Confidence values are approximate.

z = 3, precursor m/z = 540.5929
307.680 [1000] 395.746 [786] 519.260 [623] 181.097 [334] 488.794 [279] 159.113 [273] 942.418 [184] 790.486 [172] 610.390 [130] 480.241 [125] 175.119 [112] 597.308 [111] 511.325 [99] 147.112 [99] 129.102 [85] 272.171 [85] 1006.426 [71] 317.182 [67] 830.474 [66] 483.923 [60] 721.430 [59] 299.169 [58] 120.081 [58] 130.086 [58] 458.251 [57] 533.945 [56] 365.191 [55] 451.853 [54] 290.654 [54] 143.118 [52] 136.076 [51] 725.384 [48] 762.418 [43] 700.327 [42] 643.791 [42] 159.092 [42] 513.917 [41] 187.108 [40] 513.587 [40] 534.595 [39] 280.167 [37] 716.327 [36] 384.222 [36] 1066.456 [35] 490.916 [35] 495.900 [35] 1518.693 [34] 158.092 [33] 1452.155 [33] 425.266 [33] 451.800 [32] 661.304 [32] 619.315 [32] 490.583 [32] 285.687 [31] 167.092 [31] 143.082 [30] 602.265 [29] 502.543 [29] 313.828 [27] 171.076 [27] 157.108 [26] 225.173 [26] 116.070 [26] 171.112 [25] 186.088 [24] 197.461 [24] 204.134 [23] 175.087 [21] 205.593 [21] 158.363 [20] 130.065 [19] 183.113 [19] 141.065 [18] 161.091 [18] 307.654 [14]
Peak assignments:
175.119 → y1 +R
272.171 → y2 +P
307.680 → y4(2+) +WR
365.191 → y5(2+) +D
480.241 → y7(2+) +TE
602.265 → y9(2+) +ED
661.304 → b5
1006.426 → b8 +TED
157.108 → y1-18
158.092 → y1-17
299.169 → y4-17(2+)
942.418 → b8-64
519.260 → precursor-64(3+)
534.595 → precursor-18(3+)
159.092 → W immonium
Potential peptides:
* RLM(ox)EDTEDWRPR: fairly confident
Modified residues: oxidation on M3; Calculated monoisotopic mass: 1618.7522 Da; Bond coverage: 6 of 11; Order not fixed by the main ion series: R1-M3, E4-D5, T6-E7, W9-R10

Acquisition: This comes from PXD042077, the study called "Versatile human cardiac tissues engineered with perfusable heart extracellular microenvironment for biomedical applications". Sampled organism(s): Sus scrofa domesticus. Sample details: material: decellularized heart extracellular matrix hydrogel. Proteins were subjected to digestion with trypsin. MS2 spectra: HCD, acquired on Q Exactive HF.